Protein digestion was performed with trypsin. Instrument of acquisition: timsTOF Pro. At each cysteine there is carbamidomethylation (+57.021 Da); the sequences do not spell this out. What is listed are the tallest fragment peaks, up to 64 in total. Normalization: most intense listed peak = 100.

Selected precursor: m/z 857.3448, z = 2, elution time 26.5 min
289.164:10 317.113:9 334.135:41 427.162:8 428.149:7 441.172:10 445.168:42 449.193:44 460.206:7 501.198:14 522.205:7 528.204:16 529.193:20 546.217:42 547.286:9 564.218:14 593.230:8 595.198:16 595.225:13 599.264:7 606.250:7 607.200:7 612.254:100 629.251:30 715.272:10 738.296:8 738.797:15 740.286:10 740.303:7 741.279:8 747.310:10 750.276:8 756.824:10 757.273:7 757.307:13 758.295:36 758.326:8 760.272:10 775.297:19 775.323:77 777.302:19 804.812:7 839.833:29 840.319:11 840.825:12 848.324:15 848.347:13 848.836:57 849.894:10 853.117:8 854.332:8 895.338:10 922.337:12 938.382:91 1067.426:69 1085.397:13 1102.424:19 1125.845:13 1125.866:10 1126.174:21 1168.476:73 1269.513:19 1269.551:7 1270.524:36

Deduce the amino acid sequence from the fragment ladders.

Precursor m/z = 857.3448, charge = 2+, neutral mass = 1712.675 Da.

y series (read from the C-terminus; start 19.018, water plus a proton):
y2 289.164: +270.146 = tentatively N + R, order unknown
y3 449.193: +160.029 = C(+57.02)
y4 612.254: +163.061 = Y
y5 775.323: +163.069 = Y
y6 938.382: +163.059 = Y
y7 1067.426: +129.044 = E
y8 1168.476: +101.050 = T
y9 1269.513: +101.037 = T
Gap between the last y ion and the whole peptide (MH+): 444.17 = an unassigned stretch

The b ladder begins at 1.007 (a proton) and is read from the N-terminus:
b 317.113: +316.106 = an unassigned stretch
b 445.168: +128.055 = Q
b 546.217: +101.049 = T
b 1102.424: +556.207 = an unassigned stretch

Partial sequence: [gap 316.106]QTTEYYYC[gap 270.146].

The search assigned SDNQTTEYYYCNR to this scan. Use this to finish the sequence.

316.106: SDN, 316.102 by calculation
270.146: NR, 270.144 by calculation
Whole peptide: calculated 1712.674 Da, measured 1712.675.

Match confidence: very high, 99%
Marked peaks:
612.25 → y4+
938.38 → y6+
775.32 → y5+
1168.48 → y8+
1067.43 → y7+
848.84 → precursor-NH3++
449.19 → y3+
445.17 → b4+
546.22 → b5+
758.30 → b7-H2O+
629.25 → b6-H2O+
529.19 → b5-NH3+
1269.51 → y9+
1102.42 → b9+
528.20 → b5-H2O+
848.35 → precursor-H2O++
595.23 → y4-NH3+
1085.40 → b9-NH3+
922.34 → b8-NH3+
747.31 → y11-H2O++
289.16 → y2+
317.11 → b3+
427.16 → b4-H2O+
460.21 → internal QTTE
428.15 → b4-NH3+
804.81 → y12-H2O++